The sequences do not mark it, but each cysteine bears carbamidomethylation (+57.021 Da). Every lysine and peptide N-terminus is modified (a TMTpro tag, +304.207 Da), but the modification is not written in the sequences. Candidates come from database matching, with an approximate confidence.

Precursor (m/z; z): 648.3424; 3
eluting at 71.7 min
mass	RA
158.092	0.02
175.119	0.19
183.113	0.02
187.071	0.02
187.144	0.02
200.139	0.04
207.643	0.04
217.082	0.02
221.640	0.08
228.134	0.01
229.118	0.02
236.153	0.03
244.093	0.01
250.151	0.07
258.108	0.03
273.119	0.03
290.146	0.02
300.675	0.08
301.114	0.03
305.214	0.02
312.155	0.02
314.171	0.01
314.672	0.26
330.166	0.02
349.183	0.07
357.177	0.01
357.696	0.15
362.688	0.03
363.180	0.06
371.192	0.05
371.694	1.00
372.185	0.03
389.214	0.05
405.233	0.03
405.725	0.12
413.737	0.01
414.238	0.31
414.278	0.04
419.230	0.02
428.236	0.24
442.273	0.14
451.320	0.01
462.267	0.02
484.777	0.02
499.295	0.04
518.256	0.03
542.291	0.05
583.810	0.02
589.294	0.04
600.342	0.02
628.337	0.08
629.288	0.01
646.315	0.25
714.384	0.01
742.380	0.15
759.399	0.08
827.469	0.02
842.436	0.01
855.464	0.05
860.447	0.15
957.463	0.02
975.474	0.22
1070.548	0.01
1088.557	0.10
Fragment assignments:
y1-NH3: 158.092
y1: 175.119
int(GE): 187.071
int(NI-CO): 200.139
int(DT): 217.082
b1^2: 221.640
int(NI): 228.134
int(ID): 229.118
int(EN): 244.093
b2^2: 250.151
int(GAE): 258.108
y2-NH3: 273.119
y2: 290.146
int(GEN): 301.114
intact tag: 305.214
int(IDT-H2O): 312.155
b3^2: 314.672
int(IDT): 330.166
int(ENI): 357.177
b4-H2O^2: 362.688
b4-NH3^2: 363.180
int(LGAE): 371.192
b4^2: 371.694
y3-NH3: 372.185
y3: 389.214
a1: 414.278
b5-H2O^2: 419.230
b5^2: 428.236
b1: 442.273
b6^2: 484.777
b2: 499.295
y4: 518.256
b7^2: 542.291
b8-H2O^2: 583.810
y5: 589.294
a3: 600.342
b3: 628.337
y6-NH3: 629.288
y6: 646.315
a4: 714.384
b4: 742.380
y7: 759.399
a5: 827.469
y8-H2O: 842.436
b5: 855.464
y8: 860.447
y9-H2O: 957.463
y9: 975.474
y10-H2O: 1070.548
y10: 1088.557
Suggested sequence: HGENIIDTLGAEVDR (99%)
Elemental formula: C76[13C]7H136N22[15N]2O29
Calculated mass: 1942.0081 Da
Bond coverage: 14 of 14
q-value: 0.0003
From protein: Proton-coupled zinc antiporter SLC30A9, mitochondrial (Slc30a9, A0A8I5ZUD8)
Precursor neutral mass: 1942.005 Da
Order taken from the database: none

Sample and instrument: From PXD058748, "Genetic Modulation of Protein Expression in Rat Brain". Organism: Rattus norvegicus. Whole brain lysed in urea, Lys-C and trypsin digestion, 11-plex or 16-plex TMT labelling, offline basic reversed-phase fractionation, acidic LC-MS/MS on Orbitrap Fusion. Conditions of this sample: material: whole brain. Proteolytic enzyme: trypsin. MS2 spectra: HCD, acquired on Orbitrap Fusion.